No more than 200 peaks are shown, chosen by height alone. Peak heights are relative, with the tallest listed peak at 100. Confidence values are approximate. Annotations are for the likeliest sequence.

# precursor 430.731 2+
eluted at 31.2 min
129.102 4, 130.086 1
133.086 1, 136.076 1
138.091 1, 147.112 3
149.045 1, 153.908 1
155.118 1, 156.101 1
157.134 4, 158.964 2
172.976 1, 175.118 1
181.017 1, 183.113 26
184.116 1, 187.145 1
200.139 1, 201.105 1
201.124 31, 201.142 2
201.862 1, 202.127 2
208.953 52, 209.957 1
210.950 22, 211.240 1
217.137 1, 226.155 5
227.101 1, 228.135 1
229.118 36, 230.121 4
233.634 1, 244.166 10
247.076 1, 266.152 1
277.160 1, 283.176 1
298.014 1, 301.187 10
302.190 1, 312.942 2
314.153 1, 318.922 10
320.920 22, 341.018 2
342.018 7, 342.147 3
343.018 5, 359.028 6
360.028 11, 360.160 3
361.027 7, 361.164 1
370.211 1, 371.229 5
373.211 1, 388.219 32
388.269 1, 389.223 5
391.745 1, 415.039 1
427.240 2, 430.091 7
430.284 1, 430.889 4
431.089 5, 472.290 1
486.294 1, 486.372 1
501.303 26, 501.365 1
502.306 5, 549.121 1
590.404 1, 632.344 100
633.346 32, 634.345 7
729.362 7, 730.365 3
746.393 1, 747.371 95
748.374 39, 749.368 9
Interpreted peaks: y1-H2O at 129.102 | y1-NH3 at 130.086 | y1 at 147.112 | a2 at 201.124 | a2 isotope at 202.127 | y2-H2O at 226.155 | b2 at 229.118 | b2 isotope at 230.121 | y2 at 244.166 | internal N[Deamidated]M at 247.076 | y3-H2O at 283.176 | y3 at 301.187 | y3 isotope at 302.190 | b3-H2O at 342.147 | b3 at 360.160 | b3 isotope at 361.164 | y4-H2O at 370.211 | y4 at 388.219 | y4 isotope at 389.223 | y5 at 501.303 | y5 isotope at 502.306 | y6 at 632.344 | y6 isotope at 633.346 | y6 2nd isotope at 634.345 | y7-H2O at 729.362 | y7-H2O isotope at 730.365 | y7 at 747.371 | y7 isotope at 748.374
Rank 1: IN[Deamidated]MISGPK (confidence 99%)
Mods: deamidation on N2; Molecular formula: C37H65N9O12S; Matched intensity: 66%; Bond coverage: 7 of 7; Protein: Protein SSX3 (SSX3, Q99909); Position in protein: 151-158; Measured neutral mass: 859.447 Da; Stretches of unproven order: none

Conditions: Source organism: Homo sapiens. Protease used: trypsin. The peptide ions were fragmented by HCD.